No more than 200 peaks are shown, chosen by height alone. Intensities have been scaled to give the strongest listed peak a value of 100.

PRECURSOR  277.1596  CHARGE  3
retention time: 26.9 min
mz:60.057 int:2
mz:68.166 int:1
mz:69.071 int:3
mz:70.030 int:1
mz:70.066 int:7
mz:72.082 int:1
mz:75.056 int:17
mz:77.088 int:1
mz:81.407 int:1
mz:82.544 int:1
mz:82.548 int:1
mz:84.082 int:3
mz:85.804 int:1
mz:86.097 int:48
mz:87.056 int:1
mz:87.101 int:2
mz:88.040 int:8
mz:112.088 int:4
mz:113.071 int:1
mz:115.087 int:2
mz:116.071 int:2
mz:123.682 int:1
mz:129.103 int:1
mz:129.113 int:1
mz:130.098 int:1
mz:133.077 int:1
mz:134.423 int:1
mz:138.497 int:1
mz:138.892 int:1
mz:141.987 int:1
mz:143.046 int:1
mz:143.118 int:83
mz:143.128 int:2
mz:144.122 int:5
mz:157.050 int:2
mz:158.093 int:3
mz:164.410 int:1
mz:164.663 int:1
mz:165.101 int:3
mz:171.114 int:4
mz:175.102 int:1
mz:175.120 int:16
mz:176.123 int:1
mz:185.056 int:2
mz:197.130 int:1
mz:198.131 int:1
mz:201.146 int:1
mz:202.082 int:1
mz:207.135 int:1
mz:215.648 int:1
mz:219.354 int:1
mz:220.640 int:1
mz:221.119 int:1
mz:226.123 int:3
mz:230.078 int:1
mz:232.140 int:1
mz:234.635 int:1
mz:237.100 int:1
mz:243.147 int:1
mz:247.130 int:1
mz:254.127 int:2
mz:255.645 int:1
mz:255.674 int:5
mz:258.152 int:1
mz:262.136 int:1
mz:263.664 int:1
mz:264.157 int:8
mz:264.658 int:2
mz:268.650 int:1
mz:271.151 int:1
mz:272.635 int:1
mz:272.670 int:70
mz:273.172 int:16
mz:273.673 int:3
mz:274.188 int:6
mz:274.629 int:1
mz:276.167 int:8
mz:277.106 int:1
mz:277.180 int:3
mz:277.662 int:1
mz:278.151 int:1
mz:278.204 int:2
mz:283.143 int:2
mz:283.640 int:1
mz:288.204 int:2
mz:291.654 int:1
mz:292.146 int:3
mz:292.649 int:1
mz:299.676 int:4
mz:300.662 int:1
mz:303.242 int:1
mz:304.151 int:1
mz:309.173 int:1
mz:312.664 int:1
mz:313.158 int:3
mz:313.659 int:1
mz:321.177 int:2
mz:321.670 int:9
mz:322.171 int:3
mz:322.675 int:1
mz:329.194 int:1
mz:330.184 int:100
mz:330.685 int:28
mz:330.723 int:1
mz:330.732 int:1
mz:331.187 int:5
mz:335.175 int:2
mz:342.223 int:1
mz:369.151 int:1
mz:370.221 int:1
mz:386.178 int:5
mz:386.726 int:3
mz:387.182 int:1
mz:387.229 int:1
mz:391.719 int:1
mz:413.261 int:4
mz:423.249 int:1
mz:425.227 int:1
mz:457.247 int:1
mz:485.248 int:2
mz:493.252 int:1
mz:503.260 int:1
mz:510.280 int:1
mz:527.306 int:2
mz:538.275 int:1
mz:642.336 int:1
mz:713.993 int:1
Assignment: GIDNRVR (prob. 0.95)
Modifications: none; Chemical formula: C33H60N14O11; Theoretical neutral mass: 828.4566 Da; Error: +0.4 ppm; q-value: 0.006; Observed mass: 828.457 Da; Residues the ladder does not order: none
Fragment ions: 72.08 is immonium V, 86.10 is immonium L/I, 87.06 is immonium N, 87.10 is immonium L/I M+1, 88.04 is immonium D, 112.09 is immonium R-NH3, 129.11 is immonium R, 143.12 is a2, 144.12 is a2 M+1, 158.09 is y1-NH3, 171.11 is b2, 175.12 is y1, 176.12 is y1 M+1, 202.08 is internal-DN-CO, 207.14 is y3-NH3^2+, 215.65 is y3^2+, 230.08 is internal-DN, 258.15 is y6^3+, 264.16 is y4-NH3^2+, 264.66 is y4-NH3^2+ M+1, 271.15 is internal-NR, 272.67 is y4^2+, 273.17 is y4^2+ M+1, 273.67 is y4^2+ M+2, 274.19 is y2, 321.18 is y5-H2O^2+, 321.67 is y5-NH3^2+, 322.17 is y5-NH3^2+ M+1, 322.68 is y5-NH3^2+ M+2, 330.18 is y5^2+, 330.69 is y5^2+ M+1, 331.19 is y5^2+ M+2, 370.22 is internal-NRV, 386.18 is internal-DNR, 386.73 is y6^2+, 387.18 is internal-DNR M+1, 387.23 is y6^2+ M+1, 413.26 is y3-NH3, 485.25 is internal-DNRV, 527.31 is y4-NH3, 538.28 is b5-H2O, 642.34 is y5-NH3

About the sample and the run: The sample was prepared from Homo sapiens. The protein sample was treated with trypsin for digestion. Peptides were fragmented with HCD and the spectra were recorded on Q Exactive HF.